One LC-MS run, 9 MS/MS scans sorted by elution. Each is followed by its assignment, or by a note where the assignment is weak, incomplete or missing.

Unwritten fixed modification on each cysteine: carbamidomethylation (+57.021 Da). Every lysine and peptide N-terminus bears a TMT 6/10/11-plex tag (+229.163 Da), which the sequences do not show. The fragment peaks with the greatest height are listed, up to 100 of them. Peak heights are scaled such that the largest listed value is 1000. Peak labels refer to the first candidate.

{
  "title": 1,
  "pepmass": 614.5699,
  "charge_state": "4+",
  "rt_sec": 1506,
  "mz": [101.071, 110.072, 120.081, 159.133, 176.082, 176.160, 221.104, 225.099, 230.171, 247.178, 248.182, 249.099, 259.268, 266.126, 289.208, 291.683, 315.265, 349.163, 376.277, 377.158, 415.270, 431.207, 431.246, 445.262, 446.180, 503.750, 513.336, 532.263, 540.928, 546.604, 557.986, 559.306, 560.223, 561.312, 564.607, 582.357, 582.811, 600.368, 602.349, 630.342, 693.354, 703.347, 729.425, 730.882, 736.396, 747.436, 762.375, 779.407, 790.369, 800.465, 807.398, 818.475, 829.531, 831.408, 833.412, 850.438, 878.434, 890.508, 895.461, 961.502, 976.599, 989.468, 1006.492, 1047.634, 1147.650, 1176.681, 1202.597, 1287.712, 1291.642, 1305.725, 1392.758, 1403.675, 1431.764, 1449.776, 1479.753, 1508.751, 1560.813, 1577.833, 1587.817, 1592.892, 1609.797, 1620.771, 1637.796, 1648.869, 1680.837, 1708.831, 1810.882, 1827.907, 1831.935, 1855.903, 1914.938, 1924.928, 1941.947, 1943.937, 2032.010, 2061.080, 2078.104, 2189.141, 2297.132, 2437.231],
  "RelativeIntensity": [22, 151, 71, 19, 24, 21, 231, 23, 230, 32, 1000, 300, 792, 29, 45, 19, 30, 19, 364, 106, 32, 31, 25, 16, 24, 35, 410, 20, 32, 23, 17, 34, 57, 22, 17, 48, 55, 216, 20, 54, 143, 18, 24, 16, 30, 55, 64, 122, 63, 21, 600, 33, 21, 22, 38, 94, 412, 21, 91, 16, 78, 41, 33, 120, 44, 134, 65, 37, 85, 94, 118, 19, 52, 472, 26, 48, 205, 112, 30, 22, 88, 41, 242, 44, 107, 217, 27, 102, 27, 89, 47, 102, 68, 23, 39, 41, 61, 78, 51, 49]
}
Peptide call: no peptide assigned

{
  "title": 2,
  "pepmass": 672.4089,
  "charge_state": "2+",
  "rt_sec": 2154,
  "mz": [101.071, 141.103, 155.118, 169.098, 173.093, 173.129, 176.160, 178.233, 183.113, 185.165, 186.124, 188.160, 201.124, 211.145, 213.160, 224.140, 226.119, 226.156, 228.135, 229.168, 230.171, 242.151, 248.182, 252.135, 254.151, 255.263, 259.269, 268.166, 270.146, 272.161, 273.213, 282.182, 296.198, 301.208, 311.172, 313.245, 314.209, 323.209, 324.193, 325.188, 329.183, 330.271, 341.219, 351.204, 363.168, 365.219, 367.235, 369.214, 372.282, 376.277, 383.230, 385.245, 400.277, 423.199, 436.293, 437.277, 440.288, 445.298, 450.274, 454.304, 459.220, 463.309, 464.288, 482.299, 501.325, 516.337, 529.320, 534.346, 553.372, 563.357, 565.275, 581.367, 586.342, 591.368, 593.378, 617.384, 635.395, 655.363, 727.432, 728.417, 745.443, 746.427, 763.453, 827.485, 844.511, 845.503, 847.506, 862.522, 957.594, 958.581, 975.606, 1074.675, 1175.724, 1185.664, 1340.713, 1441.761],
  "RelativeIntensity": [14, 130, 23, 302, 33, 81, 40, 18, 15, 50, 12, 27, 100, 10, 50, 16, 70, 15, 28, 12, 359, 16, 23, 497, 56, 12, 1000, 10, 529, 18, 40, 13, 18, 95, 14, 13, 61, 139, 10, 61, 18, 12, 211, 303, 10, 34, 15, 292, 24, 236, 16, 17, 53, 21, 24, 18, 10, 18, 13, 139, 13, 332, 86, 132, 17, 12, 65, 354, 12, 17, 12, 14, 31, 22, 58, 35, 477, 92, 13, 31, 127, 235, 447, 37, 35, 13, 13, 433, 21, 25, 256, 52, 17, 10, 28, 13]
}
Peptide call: not identified

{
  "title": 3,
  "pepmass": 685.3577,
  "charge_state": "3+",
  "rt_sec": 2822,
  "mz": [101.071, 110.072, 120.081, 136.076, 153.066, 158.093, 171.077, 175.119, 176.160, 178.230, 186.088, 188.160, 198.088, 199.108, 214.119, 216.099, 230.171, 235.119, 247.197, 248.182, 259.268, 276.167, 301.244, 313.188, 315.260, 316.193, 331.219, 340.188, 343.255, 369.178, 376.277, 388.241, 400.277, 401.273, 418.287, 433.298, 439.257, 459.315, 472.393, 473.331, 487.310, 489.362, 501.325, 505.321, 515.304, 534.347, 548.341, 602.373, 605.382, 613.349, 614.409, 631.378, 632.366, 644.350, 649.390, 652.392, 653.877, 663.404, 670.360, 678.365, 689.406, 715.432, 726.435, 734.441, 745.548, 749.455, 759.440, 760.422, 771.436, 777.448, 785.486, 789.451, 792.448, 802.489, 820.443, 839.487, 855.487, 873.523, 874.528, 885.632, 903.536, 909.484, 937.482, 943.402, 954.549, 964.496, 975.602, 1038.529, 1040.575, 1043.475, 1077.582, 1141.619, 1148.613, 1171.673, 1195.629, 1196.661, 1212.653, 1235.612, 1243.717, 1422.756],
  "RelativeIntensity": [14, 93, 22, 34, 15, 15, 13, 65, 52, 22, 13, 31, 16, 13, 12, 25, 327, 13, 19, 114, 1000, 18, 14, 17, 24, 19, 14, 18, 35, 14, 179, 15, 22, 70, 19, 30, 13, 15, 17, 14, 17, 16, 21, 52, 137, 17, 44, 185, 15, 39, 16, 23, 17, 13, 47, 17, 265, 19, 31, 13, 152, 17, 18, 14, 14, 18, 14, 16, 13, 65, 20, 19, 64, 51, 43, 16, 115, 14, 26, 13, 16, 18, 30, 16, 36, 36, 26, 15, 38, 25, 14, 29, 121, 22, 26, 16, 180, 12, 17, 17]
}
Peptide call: no peptide assigned

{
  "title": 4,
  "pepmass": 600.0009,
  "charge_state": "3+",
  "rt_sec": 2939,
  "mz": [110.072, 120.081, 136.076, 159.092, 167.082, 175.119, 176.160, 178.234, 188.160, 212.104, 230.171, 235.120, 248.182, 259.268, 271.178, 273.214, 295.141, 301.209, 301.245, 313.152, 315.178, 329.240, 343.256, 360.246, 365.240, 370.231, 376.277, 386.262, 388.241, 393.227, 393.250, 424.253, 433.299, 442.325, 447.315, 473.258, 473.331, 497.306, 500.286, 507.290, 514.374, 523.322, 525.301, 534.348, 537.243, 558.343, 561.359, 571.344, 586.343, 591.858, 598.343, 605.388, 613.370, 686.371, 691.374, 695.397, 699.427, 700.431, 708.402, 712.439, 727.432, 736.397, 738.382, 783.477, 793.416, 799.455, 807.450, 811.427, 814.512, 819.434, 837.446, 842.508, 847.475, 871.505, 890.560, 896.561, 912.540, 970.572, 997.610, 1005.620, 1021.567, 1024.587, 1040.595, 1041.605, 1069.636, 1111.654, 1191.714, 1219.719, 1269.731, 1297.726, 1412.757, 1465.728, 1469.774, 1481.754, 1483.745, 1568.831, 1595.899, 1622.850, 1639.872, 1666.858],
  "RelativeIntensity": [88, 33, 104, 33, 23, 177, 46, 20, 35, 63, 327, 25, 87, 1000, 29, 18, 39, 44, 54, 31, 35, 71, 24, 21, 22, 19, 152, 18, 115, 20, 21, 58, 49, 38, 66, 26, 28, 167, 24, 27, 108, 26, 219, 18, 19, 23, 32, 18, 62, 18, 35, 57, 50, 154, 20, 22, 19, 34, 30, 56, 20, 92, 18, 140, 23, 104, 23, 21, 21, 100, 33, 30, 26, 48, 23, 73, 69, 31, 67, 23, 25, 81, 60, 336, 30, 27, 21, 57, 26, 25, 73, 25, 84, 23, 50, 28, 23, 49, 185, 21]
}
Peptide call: unknown
Seems to contain ions of: VNQDLIIR (2+), giving y1 (175.119) | y4 (514.374) | b3 (571.344) | b4 (686.371) | b5 (799.455) | y7 (871.505) | b6 (912.540)

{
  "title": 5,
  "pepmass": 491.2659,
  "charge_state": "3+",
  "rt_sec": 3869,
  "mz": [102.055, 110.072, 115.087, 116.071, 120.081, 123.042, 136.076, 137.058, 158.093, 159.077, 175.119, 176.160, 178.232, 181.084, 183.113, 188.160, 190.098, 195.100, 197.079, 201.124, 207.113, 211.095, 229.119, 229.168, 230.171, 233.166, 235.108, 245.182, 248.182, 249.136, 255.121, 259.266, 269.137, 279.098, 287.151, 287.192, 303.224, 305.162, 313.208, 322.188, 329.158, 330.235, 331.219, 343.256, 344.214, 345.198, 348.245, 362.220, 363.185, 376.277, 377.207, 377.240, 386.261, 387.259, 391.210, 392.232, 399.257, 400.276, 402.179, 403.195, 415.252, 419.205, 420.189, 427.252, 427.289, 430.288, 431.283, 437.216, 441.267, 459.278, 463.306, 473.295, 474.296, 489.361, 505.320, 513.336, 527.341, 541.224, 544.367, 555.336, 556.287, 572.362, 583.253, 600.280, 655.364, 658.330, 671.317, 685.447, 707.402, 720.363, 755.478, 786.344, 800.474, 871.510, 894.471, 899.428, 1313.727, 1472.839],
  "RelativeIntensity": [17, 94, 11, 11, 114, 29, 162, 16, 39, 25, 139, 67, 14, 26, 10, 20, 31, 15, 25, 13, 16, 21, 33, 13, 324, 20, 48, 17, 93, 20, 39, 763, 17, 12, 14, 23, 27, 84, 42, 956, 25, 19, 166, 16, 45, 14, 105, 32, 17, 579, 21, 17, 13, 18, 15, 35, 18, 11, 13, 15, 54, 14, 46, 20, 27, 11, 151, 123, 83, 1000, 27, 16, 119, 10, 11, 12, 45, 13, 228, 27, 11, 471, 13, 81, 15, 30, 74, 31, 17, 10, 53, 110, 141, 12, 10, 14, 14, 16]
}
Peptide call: no reliable match

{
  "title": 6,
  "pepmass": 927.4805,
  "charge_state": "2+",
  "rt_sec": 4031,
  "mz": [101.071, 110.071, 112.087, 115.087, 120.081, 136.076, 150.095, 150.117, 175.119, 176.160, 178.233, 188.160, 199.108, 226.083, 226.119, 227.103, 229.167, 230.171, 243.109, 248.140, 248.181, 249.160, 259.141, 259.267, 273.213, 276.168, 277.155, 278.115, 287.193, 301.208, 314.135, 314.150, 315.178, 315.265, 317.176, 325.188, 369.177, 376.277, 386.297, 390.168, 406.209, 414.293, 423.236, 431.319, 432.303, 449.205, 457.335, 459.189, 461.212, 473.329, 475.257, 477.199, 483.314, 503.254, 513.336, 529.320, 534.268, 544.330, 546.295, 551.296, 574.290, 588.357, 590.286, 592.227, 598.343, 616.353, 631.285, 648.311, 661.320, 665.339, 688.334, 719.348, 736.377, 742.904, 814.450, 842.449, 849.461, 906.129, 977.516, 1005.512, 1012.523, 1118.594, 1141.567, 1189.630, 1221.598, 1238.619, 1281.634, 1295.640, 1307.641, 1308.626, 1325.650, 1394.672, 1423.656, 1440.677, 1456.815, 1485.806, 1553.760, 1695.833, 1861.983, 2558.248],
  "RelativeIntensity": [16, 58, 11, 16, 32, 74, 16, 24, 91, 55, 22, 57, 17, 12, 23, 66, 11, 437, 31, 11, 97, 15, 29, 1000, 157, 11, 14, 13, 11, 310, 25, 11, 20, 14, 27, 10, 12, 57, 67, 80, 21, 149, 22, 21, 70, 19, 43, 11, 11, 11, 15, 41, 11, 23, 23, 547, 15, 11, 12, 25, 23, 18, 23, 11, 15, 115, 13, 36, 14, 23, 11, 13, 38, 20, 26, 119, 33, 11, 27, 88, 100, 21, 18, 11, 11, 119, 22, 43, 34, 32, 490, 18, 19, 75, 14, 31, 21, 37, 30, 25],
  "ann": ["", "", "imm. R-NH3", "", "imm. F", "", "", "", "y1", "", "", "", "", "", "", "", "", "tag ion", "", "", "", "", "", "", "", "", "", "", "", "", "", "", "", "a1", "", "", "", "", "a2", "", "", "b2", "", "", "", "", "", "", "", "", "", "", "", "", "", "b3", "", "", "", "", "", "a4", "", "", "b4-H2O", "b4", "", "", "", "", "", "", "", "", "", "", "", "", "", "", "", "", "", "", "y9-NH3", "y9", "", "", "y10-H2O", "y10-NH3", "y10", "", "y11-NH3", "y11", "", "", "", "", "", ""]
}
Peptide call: IADSSFFPREWNR (very low)
Apparently also in the isolation window: ALNSPEYIANQFTR (2+), giving y2 (276.168) | y3 (423.236) | y4 (551.296) | y5 (665.339) | y6 (736.377) | y7 (849.461) | y8 (1012.523) | y9 (1141.567)

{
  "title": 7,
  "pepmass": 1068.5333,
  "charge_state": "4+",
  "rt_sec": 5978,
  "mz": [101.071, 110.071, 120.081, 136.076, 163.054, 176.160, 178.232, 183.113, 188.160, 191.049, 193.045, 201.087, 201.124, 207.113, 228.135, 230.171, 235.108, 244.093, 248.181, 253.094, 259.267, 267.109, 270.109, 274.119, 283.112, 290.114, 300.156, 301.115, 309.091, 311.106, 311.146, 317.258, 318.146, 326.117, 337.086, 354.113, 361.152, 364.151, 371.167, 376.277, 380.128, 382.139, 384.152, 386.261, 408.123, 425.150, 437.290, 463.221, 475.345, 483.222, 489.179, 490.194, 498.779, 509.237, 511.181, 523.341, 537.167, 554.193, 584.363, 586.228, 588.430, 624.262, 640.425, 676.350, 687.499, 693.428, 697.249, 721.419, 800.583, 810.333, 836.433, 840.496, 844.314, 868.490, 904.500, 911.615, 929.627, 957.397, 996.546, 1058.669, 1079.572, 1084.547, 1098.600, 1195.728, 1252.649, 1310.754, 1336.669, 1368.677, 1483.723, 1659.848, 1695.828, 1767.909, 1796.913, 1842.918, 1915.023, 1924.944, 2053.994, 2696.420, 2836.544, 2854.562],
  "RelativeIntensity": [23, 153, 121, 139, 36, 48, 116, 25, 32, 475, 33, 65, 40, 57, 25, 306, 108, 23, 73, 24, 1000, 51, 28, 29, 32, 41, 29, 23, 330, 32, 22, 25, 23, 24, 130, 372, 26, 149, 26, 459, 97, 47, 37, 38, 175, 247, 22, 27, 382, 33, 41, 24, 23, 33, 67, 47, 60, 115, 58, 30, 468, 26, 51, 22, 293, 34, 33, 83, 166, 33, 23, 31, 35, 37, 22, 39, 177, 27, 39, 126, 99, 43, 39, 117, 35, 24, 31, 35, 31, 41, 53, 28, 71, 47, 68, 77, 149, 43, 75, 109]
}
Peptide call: no reliable match

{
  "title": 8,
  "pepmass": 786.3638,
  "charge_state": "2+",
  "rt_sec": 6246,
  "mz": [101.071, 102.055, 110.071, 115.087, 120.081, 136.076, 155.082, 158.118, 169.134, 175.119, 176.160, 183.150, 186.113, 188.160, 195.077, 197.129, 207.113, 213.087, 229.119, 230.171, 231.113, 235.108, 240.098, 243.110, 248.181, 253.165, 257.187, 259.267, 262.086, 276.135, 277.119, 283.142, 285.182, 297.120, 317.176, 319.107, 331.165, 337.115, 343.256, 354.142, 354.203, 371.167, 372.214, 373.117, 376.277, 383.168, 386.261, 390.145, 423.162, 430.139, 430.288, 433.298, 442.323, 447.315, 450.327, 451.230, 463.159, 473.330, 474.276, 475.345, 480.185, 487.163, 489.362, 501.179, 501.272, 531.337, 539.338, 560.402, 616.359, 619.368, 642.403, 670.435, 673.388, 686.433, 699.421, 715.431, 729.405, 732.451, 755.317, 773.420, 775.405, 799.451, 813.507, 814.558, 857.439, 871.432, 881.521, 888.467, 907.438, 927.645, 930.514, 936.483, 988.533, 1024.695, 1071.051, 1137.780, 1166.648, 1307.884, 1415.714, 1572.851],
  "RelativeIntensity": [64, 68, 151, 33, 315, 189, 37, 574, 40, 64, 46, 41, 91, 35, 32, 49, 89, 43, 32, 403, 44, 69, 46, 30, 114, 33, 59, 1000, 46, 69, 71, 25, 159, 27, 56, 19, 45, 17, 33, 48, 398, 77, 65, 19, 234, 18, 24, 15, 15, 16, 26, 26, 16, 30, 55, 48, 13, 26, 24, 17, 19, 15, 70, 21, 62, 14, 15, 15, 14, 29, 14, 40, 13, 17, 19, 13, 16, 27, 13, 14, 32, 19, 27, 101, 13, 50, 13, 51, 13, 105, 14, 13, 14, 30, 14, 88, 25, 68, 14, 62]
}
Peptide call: no reliable match

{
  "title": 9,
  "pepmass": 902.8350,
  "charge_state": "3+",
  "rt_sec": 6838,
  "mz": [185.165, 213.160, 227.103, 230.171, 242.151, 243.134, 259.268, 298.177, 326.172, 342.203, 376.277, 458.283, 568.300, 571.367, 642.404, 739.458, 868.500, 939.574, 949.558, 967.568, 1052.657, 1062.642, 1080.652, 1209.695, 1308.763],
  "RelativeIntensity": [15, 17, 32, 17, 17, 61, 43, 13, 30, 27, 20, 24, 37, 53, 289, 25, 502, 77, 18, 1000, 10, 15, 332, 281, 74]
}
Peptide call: no reliable match

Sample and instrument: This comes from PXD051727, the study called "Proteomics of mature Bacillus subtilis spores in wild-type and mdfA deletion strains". The sample was prepared from Bacillus subtilis PY79. The proteins had been digested by trypsin. Spectra were acquired on Orbitrap Fusion.